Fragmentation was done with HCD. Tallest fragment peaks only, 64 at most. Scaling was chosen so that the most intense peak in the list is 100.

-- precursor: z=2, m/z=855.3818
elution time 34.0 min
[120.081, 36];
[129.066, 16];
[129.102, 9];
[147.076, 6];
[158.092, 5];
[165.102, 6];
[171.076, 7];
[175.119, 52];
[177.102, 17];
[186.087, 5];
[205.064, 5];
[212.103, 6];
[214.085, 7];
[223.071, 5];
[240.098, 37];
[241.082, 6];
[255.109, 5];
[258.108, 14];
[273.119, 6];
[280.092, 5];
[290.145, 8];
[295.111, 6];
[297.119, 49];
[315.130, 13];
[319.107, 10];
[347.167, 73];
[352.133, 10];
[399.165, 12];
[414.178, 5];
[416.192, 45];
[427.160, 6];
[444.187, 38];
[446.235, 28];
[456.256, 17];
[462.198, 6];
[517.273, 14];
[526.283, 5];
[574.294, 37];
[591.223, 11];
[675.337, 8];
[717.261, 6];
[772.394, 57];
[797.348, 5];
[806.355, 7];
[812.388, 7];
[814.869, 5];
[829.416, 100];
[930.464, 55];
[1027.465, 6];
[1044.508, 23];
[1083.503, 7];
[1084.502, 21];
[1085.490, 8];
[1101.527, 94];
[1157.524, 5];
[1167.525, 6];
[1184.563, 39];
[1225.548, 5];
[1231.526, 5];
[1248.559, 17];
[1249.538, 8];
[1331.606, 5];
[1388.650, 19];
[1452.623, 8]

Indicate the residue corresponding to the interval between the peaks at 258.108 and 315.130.
With a residue mass of 57.021, glycine (G) matches the gap of 57.022.

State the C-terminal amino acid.
Arginine, symbol R.

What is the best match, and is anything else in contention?
EQGFM(ox)GNTGPTGAVGDR (0.99)

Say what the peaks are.
- 175.119: y1
- 290.145: y2
- 347.167: y3
- 446.235: y4
- 517.273: y5
- 574.294: y6
- 675.337: y7
- 772.394: y8
- 829.416: y9
- 930.464: y10
- 1044.508: y11
- 1101.527: y12
- 1248.559: y13
- 258.108: b2
- 315.130: b3
- 462.198: b4
- 158.092: y1-NH3
- 273.119: y2-NH3
- 812.388: y9-NH3
- 1084.502: y12-NH3
- 1184.563: y13-CH4SO
- 1231.526: y13-NH3
- 1388.650: y15-CH4SO
- 240.098: b2-H2O
- 241.082: b2-NH3
- 297.119: b3-H2O
- 444.187: b4-H2O
- 591.223: b5-H2O
- 129.066: int. GA
- 186.087: int. QG
- 205.064: int. M(ox)G
- 295.111: int. FM(ox)
- 319.107: int. M(ox)GN
- 352.133: int. GFM(ox)
- 120.081: immonium F

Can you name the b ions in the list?
b2, b3 and b4.

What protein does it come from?
Collagen alpha-2(IV) chain (COL4A2, P08572), residues 1351 to 1367.